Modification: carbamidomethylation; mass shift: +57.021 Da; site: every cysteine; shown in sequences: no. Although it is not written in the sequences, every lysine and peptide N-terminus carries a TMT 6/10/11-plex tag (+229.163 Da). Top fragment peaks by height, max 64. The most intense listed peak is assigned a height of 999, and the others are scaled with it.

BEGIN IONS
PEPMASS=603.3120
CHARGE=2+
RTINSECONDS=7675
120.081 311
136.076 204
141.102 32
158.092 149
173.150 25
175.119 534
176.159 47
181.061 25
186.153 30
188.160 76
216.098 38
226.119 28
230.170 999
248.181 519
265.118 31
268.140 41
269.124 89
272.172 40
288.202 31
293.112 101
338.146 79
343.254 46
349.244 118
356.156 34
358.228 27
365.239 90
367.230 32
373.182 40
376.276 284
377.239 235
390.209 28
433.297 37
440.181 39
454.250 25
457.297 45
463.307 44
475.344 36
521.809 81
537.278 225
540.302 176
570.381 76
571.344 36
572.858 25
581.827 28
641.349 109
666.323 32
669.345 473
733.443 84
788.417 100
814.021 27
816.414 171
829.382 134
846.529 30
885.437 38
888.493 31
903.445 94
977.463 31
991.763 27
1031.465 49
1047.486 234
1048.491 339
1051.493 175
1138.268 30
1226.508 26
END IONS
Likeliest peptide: FYEFSQR [99%]
Theoretical neutral mass: 1204.6080 Da
Precursor error: +1.2 ppm
Intensity explained: 59%
Backbone bonds with an ion: 6 of 6
Residues whose order the peaks leave open: none
Labelled peaks:
immonium F	120.081
immonium Y	136.076
y1-NH3	158.092
y1	175.119
int SQ	216.098
whole tag	230.170
int YE-CO	265.118
int YE	293.112
a1	349.244
y3-NH3	373.182
b1	377.239
y3	390.209
int YEF	440.181
y4	537.278
b2	540.302
a3	641.349
y5	666.323
b3	669.345
a4	788.417
b4	816.414
y6	829.382
b5-H2O	885.437
b5	903.445

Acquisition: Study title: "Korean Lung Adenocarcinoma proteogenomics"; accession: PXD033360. The sample was prepared from Homo sapiens. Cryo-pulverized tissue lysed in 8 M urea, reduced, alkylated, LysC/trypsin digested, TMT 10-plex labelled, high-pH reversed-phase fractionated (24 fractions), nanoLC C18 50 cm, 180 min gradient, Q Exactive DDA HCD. Conditions of this sample: material: lung tissue; clinical group: never-smoker lung adenocarcinoma without EGFR or ALK alteration; extract: tryptic peptides, high-pH reversed-phase fraction, global proteome; fraction: 5. The digest was prepared with trypsin. MS/MS on Q Exactive, fragmentation by HCD.